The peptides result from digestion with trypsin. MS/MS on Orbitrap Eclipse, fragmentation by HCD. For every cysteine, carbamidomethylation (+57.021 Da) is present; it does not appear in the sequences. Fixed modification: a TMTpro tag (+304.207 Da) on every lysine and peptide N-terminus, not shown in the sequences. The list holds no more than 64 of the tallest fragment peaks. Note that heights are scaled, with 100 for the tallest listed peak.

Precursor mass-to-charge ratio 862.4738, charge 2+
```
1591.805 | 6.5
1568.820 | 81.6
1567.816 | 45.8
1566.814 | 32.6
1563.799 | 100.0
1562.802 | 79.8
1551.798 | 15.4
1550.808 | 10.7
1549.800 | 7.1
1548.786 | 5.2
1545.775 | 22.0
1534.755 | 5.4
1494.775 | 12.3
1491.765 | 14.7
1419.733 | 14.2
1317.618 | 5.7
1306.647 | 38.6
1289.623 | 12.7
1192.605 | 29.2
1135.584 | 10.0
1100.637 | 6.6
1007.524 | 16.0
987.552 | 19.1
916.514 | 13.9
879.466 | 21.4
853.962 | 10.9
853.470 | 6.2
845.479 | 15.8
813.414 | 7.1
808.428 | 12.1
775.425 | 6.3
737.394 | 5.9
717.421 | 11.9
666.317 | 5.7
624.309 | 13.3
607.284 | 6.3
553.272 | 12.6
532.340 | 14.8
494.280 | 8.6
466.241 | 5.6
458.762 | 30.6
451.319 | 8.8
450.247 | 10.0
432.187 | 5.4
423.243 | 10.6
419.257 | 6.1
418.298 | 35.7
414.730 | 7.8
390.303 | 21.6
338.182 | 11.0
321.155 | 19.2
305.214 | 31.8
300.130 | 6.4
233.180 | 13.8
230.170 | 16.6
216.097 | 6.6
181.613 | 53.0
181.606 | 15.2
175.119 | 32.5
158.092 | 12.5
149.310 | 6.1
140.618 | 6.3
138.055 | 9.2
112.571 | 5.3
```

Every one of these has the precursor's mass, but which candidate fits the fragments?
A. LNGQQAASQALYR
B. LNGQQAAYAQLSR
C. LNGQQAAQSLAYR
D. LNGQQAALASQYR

Selected: D, LNGQQAALASQYR.

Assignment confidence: 99%
Marked peaks:
y1-NH3: 158.092
y1: 175.119
internal NGQ: 300.130
whole tag: 305.214
y2-NH3: 321.155
y2: 338.182
a1: 390.303
b1: 418.298
y3: 466.241
b2: 532.340
y4: 553.272
y5-NH3: 607.284
y5: 624.309
b4: 717.421
y6: 737.394
y7: 808.428
b5: 845.479
prec-H2O²⁺: 853.470
prec-NH3²⁺: 853.962
y8: 879.466
b6: 916.514
b7: 987.552
y9: 1007.524
b8: 1100.637
y10: 1135.584
y11: 1192.605
y12-NH3: 1289.623
y12: 1306.647